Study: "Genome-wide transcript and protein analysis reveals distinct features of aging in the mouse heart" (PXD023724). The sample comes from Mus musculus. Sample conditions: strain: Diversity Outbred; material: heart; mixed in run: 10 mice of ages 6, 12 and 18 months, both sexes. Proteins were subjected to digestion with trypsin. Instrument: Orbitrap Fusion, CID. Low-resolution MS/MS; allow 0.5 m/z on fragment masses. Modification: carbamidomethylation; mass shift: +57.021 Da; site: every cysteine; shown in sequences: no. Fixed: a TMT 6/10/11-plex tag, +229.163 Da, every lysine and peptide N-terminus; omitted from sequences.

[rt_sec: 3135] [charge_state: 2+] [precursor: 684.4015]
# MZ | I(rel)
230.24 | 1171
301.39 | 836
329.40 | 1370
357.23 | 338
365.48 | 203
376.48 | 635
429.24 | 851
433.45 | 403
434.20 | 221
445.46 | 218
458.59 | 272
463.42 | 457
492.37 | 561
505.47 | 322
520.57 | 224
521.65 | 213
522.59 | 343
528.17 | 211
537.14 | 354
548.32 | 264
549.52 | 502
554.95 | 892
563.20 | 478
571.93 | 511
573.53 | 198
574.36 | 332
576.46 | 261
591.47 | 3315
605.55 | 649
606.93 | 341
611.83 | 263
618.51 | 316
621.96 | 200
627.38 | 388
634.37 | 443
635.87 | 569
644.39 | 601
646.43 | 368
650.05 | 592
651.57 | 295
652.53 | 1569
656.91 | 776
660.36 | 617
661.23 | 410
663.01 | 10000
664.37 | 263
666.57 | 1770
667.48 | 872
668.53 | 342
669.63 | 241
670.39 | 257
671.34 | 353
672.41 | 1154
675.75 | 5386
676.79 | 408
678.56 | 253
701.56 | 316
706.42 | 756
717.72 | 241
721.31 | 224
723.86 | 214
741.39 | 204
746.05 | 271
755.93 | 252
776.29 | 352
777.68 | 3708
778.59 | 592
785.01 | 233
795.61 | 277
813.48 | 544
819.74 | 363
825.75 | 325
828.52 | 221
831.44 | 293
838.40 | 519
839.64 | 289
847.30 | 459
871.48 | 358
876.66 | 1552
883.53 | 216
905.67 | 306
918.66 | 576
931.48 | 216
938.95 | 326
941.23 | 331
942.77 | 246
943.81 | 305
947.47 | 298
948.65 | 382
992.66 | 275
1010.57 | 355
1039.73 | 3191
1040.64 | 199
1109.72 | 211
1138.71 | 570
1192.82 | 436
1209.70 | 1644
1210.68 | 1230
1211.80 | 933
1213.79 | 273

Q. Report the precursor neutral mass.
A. Mass (neutral) 1366.788 Da, computed as (m/z − 1.00728) × 2.

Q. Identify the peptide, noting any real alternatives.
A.
- VYGLDQSK - 0.99

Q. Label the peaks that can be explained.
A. 376.48 y1 +K | 463.42 y2 +S | 591.47 y3 +Q | 876.66 y6 +GLD | 1039.73 y7 +Y | 329.40 b1 +V | 492.37 b2 +Y | 549.52 b3 +G | 777.68 b5 +LD | 905.67 b6 +Q | 992.66 b7 +S | 445.46 y2-18 | 573.53 y3-18 | 301.39 a1 | 675.75 precursor-18^2 | 778.59 b5 isotope | 1040.64 y7 isotope

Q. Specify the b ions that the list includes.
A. b1, b2, b3, b5, b6 and b7.

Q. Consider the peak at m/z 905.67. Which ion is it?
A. The ion b6 gives the peak at m/z 905.67; it corresponds to the first 6 residues (VYGLDQ), charge 1+.

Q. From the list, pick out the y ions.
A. y1, y2, y3, y6 and y7.

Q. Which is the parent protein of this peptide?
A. Heterogeneous nuclear ribonucleoprotein L (Hnrnpl, Q8R081), residues 383 to 390.